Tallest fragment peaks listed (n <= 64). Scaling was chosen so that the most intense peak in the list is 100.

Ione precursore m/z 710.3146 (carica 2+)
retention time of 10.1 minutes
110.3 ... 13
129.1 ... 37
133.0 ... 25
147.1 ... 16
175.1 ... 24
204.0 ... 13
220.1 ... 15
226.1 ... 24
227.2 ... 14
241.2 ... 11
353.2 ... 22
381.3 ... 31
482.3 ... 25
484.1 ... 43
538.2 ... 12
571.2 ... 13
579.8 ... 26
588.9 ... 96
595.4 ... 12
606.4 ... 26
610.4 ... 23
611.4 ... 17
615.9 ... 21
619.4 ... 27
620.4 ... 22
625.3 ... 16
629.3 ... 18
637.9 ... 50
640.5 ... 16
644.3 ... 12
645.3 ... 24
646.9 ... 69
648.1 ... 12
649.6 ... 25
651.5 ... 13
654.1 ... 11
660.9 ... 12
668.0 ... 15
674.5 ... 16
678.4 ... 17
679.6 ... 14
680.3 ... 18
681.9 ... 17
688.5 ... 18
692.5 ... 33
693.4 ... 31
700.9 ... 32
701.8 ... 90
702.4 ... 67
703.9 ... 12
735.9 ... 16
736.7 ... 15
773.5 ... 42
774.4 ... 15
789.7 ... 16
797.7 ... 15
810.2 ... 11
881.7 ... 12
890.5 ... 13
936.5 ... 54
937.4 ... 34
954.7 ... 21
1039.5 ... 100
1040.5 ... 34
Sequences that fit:
#1 GGEHCYYQGHIR: 99%
Modified residues: none | From protein: Disintegrin and metalloproteinase domain-containing protein 22 (ADAM22, Q9P0K1) | Residues: 131-142 | Taxon: Homo sapiens | Measured neutral mass: 1418.615 Da
Annotation:
110.3  Imm-H
175.1  y_1+
226.1  b_3-H2O+
353.2  a_4+
381.3  b_4+
482.3  y_4+
484.1  b_5+
588.9  y_9++
610.4  y_5+
629.3  b_6-H2O+
681.9  y_11++
700.9  parent-H2O++
773.5  y_6+
774.4  y_6+ 13C
810.2  b_7+
936.5  y_7+
937.4  y_7+ 13C
1039.5  y_8+
1040.5  y_8+ 13C

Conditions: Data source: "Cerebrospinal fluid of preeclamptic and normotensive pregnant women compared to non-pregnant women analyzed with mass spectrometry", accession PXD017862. Derived from Homo sapiens. The study asks whether pregnancy-related proteins in cerebrospinal fluid are associated with preeclampsia. CSF collected at spinal anesthesia from preeclamptic women, normotensive pregnant women and non-pregnant women was compared by label-free proteomics. Conditions of this sample: material: cerebrospinal fluid. Digestion of the proteins employed trypsin. Instrument = Orbitrap Fusion Lumos; fragmentation = HCD. Fragment m/z values are accurate only to about 0.5.